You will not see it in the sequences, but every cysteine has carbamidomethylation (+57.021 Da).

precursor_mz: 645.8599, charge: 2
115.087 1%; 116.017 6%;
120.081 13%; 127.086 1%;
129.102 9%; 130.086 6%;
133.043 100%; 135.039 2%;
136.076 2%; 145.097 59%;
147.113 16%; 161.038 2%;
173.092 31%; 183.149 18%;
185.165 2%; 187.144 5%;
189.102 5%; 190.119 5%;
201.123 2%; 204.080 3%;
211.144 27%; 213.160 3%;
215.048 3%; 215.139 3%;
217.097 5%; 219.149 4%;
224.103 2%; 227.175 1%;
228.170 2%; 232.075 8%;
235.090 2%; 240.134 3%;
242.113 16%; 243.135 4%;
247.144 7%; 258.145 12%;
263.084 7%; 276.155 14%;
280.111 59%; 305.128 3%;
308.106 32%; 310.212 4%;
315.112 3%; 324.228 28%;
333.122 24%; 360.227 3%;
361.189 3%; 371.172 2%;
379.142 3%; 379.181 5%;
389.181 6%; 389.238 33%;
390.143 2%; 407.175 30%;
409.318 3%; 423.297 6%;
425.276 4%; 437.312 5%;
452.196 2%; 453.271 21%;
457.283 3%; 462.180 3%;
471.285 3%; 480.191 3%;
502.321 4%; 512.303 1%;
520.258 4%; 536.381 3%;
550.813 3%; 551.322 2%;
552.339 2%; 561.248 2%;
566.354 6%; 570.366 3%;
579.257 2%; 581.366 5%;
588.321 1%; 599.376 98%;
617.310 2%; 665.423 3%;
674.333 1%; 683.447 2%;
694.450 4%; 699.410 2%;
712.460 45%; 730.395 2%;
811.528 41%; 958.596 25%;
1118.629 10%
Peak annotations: 120.081 -> Imm-F, 129.102 -> y1-H2O, 130.086 -> y1-NH3, 133.043 -> Imm-C(cam), 145.097 -> a2, 147.113 -> y1, 173.092 -> b2, 183.149 -> LP-CO internal, 185.165 -> VL-CO internal, 204.080 -> AC-CO internal, 211.144 -> LP internal, 213.160 -> VL internal, 215.139 -> LE-CO internal, 219.149 -> FV-CO internal, 227.175 -> IL internal, 232.075 -> AC internal, 243.135 -> LE internal, 247.144 -> FV internal, 258.145 -> y2-H2O, 276.155 -> y2, 280.111 -> CF-CO internal, 305.128 -> a3, 308.106 -> CF internal, 310.212 -> VLP internal, 315.112 -> b3-H2O, 324.228 -> LPI internal, 333.122 -> b3, 360.227 -> FVL internal, 379.142 -> ACF internal, 389.238 -> y3, 407.175 -> CFV internal, 423.297 -> VLPI internal, 437.312 -> LPIL internal, 452.196 -> a4, 453.271 -> PILE internal, 457.283 -> FVLP internal, 462.180 -> b4-H2O, 471.285 -> y8-NH3(2+), 480.191 -> b4, 502.321 -> y4, 520.258 -> CFVL internal, 550.813 -> y9-H2O(2+), 561.248 -> b5-H2O, 579.257 -> b5, 581.366 -> y5-H2O, 599.376 -> y5, 674.333 -> b6-H2O, 694.450 -> y6-H2O, 712.460 -> y6, 811.528 -> y7, 958.596 -> y8, 1118.629 -> y9
Peptide: TACFVLPILEK
Confidence: firm
Other possibilities: none found
PTMs: only the fixed ones | Matched intensity: 87% | Cleavages seen: 9 of 10 | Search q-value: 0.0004 | Measured neutral mass: 1289.705 Da | Stretches of unproven order: T1-A2

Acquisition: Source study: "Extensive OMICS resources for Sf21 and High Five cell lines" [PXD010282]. Species listed for the study: Spodoptera frugiperda and Trichoplusia ni. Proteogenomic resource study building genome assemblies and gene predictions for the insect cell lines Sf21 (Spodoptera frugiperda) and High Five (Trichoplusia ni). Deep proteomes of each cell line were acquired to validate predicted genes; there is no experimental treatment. Sample details: strain: Sf21; material: cells; extract: tryptic peptides, high pH reversed-phase prefractionated; method: MaxQuant Andromeda peak list, HCD FTMS. Digestion protease: trypsin. Note that fragments of known charge are reported as if singly charged.